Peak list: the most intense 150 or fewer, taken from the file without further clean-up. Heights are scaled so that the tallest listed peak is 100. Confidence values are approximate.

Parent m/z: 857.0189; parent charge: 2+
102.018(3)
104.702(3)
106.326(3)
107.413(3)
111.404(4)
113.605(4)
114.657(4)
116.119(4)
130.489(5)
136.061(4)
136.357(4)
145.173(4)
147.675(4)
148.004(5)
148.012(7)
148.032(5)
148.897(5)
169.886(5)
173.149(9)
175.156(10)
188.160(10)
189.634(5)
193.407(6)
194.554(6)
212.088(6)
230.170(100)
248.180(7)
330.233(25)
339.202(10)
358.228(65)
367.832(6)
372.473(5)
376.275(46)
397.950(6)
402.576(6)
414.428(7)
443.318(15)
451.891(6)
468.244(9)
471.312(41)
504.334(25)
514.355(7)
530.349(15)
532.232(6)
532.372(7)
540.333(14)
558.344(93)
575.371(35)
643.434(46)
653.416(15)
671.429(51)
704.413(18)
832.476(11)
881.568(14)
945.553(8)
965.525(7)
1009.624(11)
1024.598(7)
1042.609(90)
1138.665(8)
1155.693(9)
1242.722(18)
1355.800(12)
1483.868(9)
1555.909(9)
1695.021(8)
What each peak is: [(376.275, "y1"), (504.334, "y2"), (575.371, "y3"), (704.413, "y4"), (832.476, "y5"), (945.553, "y6"), (1042.609, "y7"), (1155.693, "y8"), (1242.722, "y9"), (1355.800, "y10"), (358.228, "b1"), (471.312, "b2"), (558.344, "b3"), (671.429, "b4"), (881.568, "b6"), (1009.624, "b7"), (1138.665, "b8"), (1024.598, "y7-18"), (540.333, "b3-18"), (653.416, "b4-18"), (330.233, "a1"), (443.318, "a2"), (530.349, "a3"), (643.434, "a4"), (339.202, "internal-PLQ"), (468.244, "internal-PLQE"), (230.170, "cleaved tag")]
Candidates, best first:
1) (+229.16)-QLSLPLQEAQK(+229.16), probability 99%
Mods: a TMT 6/10/11-plex tag on the N-terminus and a TMT 6/10/11-plex tag on K11
Elemental formula: C71[13C]8H135N17[15N]2O22
Calculated monoisotopic mass: 1712.0238 Da
Mass error: -0.3 ppm
Cleavages seen: 10 of 10
From protein: AP-2 complex subunit alpha-1 (Ap2a1, P17426)
Protein positions: 881-891
Species: Mus musculus
Observed mass: 1712.023 Da

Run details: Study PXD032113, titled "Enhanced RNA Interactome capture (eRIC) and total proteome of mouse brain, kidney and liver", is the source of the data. Species sampled: Mus musculus. Experimental condition: strain: C57BL/6J; genotype: wild type. Enzyme: trypsin. Run on Orbitrap Fusion Lumos.